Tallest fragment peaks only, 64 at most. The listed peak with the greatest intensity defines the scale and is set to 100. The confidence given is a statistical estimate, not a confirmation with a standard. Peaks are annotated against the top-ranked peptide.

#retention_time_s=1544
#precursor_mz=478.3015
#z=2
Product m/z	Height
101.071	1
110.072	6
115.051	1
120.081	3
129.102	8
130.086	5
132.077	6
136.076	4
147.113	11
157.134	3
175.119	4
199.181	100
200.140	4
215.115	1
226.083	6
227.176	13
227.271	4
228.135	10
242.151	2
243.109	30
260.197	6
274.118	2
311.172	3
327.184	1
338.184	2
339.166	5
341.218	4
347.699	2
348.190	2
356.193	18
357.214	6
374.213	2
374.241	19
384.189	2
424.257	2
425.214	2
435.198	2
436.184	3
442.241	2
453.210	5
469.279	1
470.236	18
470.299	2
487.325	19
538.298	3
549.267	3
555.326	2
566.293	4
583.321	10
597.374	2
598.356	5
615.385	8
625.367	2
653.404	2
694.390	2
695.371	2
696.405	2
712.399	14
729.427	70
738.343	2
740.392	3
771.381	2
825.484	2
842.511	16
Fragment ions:
mz,ion
147.113,y1
260.197,y2
374.241,y3
487.325,y4
615.385,y5
729.427,y6
842.511,y7
227.176,b2
341.218,b3
469.279,b4
696.405,b6
129.102,y1-H2O
130.086,y1-NH3
357.214,y3-NH3
470.299,y4-NH3
598.356,y5-NH3
712.399,y6-NH3
825.484,y7-NH3
199.181,a2
200.140,IN-CO internal
215.115,NQ-CO internal
228.135,IN internal
242.151,QL internal
243.109,NQ internal
356.193,INQ internal
470.236,NQLN internal
101.071,imm(Q)
Assignment: LINQLNIK, probability 0.99
Modifications: none; Chemical formula: C43H78N12O12; Theoretical neutral mass: 954.5862 Da; Precursor mass error: +2.3 ppm; Matched intensity: 78%; Bonds covered: 7 of 7; Order not shown by the fragments: none

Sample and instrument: Protease used: trypsin. Frag. method: HCD.